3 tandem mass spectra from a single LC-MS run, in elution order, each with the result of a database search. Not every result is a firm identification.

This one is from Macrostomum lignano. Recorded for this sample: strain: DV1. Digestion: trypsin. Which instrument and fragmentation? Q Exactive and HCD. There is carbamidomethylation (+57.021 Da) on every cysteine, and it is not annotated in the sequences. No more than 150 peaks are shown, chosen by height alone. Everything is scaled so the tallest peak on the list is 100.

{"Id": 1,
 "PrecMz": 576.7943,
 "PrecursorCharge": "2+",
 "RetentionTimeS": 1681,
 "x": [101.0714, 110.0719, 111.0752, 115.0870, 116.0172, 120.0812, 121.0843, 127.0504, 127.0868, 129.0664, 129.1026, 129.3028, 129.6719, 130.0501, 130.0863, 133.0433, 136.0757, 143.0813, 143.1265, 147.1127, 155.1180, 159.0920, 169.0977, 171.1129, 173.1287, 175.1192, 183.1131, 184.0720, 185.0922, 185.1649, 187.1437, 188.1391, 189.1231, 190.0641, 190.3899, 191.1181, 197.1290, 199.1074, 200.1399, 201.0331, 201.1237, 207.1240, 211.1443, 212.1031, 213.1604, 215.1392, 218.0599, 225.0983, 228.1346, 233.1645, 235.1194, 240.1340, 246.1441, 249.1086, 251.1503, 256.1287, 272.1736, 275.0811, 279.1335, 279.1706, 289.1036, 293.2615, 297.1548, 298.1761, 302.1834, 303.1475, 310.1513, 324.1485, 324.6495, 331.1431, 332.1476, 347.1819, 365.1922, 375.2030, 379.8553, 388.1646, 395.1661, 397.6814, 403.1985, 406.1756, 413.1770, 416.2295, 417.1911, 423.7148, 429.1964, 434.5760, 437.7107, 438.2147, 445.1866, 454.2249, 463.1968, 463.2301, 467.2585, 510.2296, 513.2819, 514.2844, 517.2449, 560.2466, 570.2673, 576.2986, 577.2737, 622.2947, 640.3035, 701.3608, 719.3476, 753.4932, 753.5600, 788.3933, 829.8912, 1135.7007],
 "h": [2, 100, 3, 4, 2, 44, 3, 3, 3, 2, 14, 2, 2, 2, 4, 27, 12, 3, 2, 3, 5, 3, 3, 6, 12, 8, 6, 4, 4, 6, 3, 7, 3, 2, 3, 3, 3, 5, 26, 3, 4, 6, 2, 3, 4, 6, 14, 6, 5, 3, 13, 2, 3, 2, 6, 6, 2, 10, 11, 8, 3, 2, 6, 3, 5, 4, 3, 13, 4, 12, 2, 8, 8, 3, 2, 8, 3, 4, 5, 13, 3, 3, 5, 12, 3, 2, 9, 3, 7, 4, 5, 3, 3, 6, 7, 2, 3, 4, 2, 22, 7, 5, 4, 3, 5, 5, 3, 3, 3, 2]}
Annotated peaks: 110.07 -> immonium H | 111.08 -> immonium H iso1 | 120.08 -> immonium F | 121.08 -> immonium F iso1 | 200.14 -> a2 | 228.13 -> b2 | 279.17 -> y2 | 347.18 -> b3-H2O | 365.19 -> b3 | 413.18 -> HSTS internal | 416.23 -> y3 | 429.20 -> b8-NH3 2+ | 437.71 -> b8 2+ | 438.21 -> b8 2+ iso1 | 454.22 -> y8-H2O 2+ | 463.23 -> y8 2+ | 513.28 -> y4 | 514.28 -> y4 iso1 | 622.29 -> b6-H2O | 640.30 -> b6 | 701.36 -> y6 | 719.35 -> b7-H2O | 788.39 -> y7
Proposed peptide: NLHSTSPHFI (70%)

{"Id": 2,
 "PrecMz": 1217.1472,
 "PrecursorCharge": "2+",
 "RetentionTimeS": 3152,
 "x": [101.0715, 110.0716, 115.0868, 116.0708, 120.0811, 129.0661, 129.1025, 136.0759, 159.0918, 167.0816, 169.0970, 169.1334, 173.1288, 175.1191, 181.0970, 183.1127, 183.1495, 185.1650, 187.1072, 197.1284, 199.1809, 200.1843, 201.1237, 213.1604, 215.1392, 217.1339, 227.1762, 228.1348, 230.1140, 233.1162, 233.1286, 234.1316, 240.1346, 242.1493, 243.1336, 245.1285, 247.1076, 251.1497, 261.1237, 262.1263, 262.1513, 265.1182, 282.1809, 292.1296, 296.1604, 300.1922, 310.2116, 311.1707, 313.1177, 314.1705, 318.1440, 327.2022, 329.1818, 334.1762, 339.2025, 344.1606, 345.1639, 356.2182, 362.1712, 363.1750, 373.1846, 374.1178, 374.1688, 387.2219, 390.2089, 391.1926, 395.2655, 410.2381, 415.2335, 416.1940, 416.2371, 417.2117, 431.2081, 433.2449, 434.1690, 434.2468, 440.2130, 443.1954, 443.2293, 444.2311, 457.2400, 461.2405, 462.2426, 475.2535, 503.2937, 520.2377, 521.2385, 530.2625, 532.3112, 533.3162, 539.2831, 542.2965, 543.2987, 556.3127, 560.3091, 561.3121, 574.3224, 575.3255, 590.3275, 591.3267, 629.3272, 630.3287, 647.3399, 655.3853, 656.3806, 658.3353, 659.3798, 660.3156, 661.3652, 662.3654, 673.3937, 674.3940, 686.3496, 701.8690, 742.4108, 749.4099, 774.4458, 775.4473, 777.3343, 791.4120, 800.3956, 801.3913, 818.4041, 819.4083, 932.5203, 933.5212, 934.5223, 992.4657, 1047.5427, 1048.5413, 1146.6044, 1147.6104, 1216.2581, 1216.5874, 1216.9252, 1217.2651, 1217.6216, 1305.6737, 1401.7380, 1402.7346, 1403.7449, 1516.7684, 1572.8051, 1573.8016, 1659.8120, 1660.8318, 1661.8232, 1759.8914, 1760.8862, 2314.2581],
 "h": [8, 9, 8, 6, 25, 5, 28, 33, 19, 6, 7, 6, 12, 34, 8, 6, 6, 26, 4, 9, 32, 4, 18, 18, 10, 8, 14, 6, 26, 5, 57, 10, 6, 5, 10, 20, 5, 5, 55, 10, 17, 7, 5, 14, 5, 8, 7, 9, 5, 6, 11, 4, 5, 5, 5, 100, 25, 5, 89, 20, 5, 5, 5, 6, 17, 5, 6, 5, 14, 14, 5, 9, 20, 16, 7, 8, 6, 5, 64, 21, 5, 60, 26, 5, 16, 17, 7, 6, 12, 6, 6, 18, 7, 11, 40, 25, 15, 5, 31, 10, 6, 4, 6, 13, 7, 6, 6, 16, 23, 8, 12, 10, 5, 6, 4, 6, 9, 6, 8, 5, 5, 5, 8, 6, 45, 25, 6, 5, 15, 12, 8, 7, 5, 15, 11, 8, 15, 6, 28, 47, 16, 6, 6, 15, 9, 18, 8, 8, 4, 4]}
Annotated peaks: 101.07 -> immonium Q | 136.08 -> immonium Y | 175.12 -> y1 | 185.17 -> a2 | 213.16 -> b2 | 245.13 -> y2-NH3 | 262.15 -> y2 | 282.18 -> TVV-H2O internal | 300.19 -> TVV internal | 310.21 -> b3 | 311.17 -> SLQ-H2O internal | 329.18 -> SLQ internal | 344.16 -> PYT-H2O internal | 345.16 -> PYT-H2O internal iso1 | 362.17 -> PYT internal | 363.18 -> PYT internal iso1 | 373.18 -> y3-NH3 | 387.22 -> TVVS internal | 390.21 -> y3 | 461.24 -> VPYT internal | 462.24 -> VPYT internal iso1 | 503.29 -> y4 | 556.31 -> b5-H2O | 560.31 -> PYTVV internal | 561.31 -> PYTVV internal iso1 | 574.32 -> b5 | 575.33 -> b5 iso1 | 590.33 -> y5 | 591.33 -> y5 iso1 | 647.34 -> PYTVVS internal | 655.39 -> b6-H2O | 661.37 -> y6 | 662.37 -> y6 iso1 | 673.39 -> b6 | 674.39 -> b6 iso1 | 774.45 -> y7 | 775.45 -> y7 iso1 | 932.52 -> y9 | 933.52 -> y9 iso1 | 934.52 -> y9 iso2 | 1047.54 -> y10 | 1048.54 -> y10 iso1 | 1146.60 -> y11 | 1147.61 -> y11 iso1 | 1401.74 -> y14 | 1402.73 -> y14 iso1 | 1403.74 -> y14 iso2 | 1572.81 -> y16 | 1573.80 -> y16 iso1 | 1659.81 -> y17
Proposed peptide: IVPYTVVSGNPSAVDSALASLQSR selected as M+2 (60%); else IVPYTVVSGN[Deamidated]PSAVDSALASLQSR selected as M+1 (35%)
A deamidated peptide is hard to tell from a heavier isotope of the unmodified one.

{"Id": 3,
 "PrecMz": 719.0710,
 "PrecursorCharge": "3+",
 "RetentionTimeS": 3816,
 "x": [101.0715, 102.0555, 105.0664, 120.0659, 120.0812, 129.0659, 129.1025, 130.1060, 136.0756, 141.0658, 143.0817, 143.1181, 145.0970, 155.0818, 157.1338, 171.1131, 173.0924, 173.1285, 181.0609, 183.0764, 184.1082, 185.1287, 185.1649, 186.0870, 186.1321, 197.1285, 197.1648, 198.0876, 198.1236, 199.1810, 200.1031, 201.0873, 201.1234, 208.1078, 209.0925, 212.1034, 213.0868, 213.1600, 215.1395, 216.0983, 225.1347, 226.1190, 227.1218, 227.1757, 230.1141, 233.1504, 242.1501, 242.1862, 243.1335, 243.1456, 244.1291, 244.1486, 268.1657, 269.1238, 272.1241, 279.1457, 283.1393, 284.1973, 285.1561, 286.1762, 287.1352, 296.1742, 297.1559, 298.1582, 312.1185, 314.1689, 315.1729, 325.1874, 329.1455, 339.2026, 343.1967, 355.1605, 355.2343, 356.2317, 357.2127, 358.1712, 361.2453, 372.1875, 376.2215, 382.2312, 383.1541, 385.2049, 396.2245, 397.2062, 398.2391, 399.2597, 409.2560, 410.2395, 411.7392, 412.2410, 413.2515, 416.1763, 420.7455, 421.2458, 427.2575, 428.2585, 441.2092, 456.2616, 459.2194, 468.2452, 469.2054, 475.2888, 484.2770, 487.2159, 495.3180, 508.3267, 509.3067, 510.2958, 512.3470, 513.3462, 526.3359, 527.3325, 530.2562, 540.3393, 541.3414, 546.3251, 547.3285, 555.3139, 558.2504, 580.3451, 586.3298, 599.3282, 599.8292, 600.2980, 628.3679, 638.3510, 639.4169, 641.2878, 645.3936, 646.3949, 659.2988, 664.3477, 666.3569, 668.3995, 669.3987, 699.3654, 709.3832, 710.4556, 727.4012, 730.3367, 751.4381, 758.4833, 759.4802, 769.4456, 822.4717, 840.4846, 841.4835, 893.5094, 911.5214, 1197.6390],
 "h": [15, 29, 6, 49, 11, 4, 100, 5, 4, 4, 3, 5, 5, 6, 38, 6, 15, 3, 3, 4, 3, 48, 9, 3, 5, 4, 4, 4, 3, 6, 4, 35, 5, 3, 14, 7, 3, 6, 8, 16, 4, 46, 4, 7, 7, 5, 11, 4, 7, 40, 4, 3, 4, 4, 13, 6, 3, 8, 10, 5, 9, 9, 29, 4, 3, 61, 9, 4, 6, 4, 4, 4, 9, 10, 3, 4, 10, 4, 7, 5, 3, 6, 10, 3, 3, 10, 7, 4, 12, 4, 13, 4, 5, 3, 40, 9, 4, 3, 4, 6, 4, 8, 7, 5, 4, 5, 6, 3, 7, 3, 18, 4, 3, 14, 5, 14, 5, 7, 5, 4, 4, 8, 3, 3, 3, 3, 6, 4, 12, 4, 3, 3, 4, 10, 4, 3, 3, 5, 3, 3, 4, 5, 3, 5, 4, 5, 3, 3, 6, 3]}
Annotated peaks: 101.07 -> immonium Q | 102.06 -> y1-H2O | 120.07 -> y1 | 157.13 -> a2 | 185.13 -> b2 | 186.13 -> b2 iso1 | 212.10 -> AAS-H2O internal | 215.14 -> y2-H2O | 226.12 -> TAA-H2O internal | 227.12 -> TAA-H2O internal iso1 | 230.11 -> AAS internal | 233.15 -> y2 | 244.13 -> TAA internal | 269.12 -> ASQ-H2O internal | 272.12 -> AEA internal | 284.20 -> ALV internal | 285.16 -> VAN internal | 286.18 -> a3 | 287.14 -> ASQ internal | 314.17 -> b3 | 315.17 -> b3 iso1 | 325.19 -> LQT-H2O internal | 329.15 -> QAE internal | 343.20 -> LQT internal | 355.23 -> LLQ internal | 356.23 -> NKI internal | 358.17 -> AASQ internal | 361.25 -> y3 | 372.19 -> QTAA internal | 398.24 -> LVAN internal | 399.26 -> a4 | 413.25 -> VANK internal | 416.18 -> SQAE internal | 427.26 -> b4 | 428.26 -> b4 iso1 | 475.29 -> y4 | 484.28 -> ELLQ internal | 512.35 -> a5 | 513.35 -> a5 iso1 | 540.34 -> b5 | 541.34 -> b5 iso1 | 546.33 -> y5 | 547.33 -> y5 iso1 | 628.37 -> y6-NH3 | 645.39 -> y6 | 646.39 -> y6 iso1 | 668.40 -> b6 | 669.40 -> b6 iso1 | 751.44 -> b7-H2O | 758.48 -> y7 | 759.48 -> y7 iso1 | 769.45 -> b7 | 822.47 -> b8-H2O | 840.48 -> b8 | 841.48 -> b8 iso1 | 893.51 -> b9-H2O | 911.52 -> b9 | 1197.64 -> b12
Proposed peptide: LAELLQTAASQAEALVANKIT (99%)
Bonds covered: 16 of 20